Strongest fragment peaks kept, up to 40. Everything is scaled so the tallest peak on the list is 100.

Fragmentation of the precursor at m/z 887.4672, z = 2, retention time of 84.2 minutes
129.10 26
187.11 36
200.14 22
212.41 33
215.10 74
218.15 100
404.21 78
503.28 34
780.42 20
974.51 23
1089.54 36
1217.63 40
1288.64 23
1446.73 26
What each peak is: 218.15 y2 +AK, 404.21 y4 +GE, 503.28 y5 +V, 974.51 y10, 1089.54 y11 +D, 1217.63 y12 +K, 1446.73 y15 +GTA, 780.42 y16++ +L, 215.10 b2 +DV, 129.10 y1-H2O, 200.14 y2-H2O, 187.11 a2
Ranked matches:
#1 DVLGTAKDEAATVVGEAK (confidence 90%)
Mods: none
Elemental formula: C75H128N20O29
Monoisotopic mass: 1772.9156 Da
Error: +2.4 ppm
Share of listed intensity explained: 90%
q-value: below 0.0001
Measured neutral mass: 1772.920 Da
Residues whose order the peaks leave open: D1-V2, G4-A6, E9-V13, G15-E16, A17-K18

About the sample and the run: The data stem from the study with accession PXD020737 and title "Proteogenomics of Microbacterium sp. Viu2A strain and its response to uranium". The origin of the sample is Microbacterium sp. Sample details: strain: Viu2A. Digestion protease: trypsin. Instrument: Q Exactive HF.